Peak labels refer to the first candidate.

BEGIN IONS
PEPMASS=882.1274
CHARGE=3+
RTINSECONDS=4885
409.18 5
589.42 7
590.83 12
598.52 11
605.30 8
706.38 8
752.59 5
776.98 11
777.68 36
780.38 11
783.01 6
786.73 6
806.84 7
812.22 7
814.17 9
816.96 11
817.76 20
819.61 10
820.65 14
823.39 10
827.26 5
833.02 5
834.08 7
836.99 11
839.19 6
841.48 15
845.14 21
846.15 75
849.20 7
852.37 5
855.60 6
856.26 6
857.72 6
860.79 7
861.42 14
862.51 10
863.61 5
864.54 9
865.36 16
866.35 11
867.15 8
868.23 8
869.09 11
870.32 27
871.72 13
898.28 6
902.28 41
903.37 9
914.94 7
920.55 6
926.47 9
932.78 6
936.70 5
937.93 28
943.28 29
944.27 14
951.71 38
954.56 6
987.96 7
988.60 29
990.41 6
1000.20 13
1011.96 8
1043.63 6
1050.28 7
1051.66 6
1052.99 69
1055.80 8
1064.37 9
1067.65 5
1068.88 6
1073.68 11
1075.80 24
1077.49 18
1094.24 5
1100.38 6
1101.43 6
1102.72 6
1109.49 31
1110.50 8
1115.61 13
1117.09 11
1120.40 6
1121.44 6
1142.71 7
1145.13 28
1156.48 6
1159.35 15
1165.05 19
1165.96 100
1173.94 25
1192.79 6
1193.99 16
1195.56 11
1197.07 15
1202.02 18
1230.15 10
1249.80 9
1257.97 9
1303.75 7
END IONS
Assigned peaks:
y14++: 817.76
y15++: 846.15
y16++: 902.28
y17++: 937.93
y18++: 988.60
y19++: 1052.99
y20++: 1109.49
y21++: 1145.13
y22++: 1202.02
b8+: 841.48
b9+: 954.56
b16++: 871.72
b21++: 1142.71
b8-H2O+: 823.39
b17-H2O++ or a9+: 926.47
Peptide: ELLALETALGGQ[Deamidated]C[Carbamidomethyl]VERQDVAEITK 0.50; else ELLALETALGGQC[Carbamidomethyl]VERQ[Deamidated]DVAEITK 0.30; else another sequence or form 0.20

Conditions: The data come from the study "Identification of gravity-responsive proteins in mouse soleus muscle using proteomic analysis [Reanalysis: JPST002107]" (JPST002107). Taxon: Mus musculus. Digestion: trypsin. Acquisition details: instrument LTQ Orbitrap Elite, fragmentation CID. Fragment masses are of low resolution, good to about 0.5 m/z.